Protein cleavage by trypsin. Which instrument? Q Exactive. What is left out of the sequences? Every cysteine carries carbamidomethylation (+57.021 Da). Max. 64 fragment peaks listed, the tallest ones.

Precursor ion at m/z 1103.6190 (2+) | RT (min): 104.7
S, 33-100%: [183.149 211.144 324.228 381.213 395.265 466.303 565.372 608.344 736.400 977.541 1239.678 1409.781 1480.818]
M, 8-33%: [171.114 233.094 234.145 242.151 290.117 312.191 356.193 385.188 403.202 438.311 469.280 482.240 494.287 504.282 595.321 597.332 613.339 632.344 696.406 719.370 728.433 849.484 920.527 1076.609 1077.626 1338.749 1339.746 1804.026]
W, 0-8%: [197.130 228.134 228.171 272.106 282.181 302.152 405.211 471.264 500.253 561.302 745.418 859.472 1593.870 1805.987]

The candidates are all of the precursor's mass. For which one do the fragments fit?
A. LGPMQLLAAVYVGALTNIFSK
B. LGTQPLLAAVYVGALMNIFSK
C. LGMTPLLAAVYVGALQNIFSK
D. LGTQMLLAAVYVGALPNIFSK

Choice C, LGMTPLLAAVYVGALQNIFSK. Ion matches (b and y): 4 for A, 4 for B, 18 for C and 4 for D.

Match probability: 99%
Fragment annotation:
171.114,b2
183.149,int(PL-28)
211.144,int(PL)
228.134,int(NI)
233.094,int(MT)
234.145,y2
242.151,int(LQ)
272.106,int(GMT-18)
290.117,int(GMT)
302.152,b3
312.191,int(TPL)
324.228,int(PLL)
356.193,int(LQN)
381.213,y3
385.188,b4-18
395.265,int(PLLA)
403.202,b4
405.211,int(AAVY)
466.303,int(PLLAA)
469.280,int(LQNI)
482.240,b5-18
500.253,b5
565.372,int(PLLAAV)
595.321,b6-18
608.344,y5
613.339,b6
719.370,y6-17
736.400,y6
849.484,y7
920.527,y8
977.541,y9
1076.609,y10
1239.678,y11
1338.749,y12
1339.746,b14-18
1409.781,y13
1480.818,y14
1804.026,y17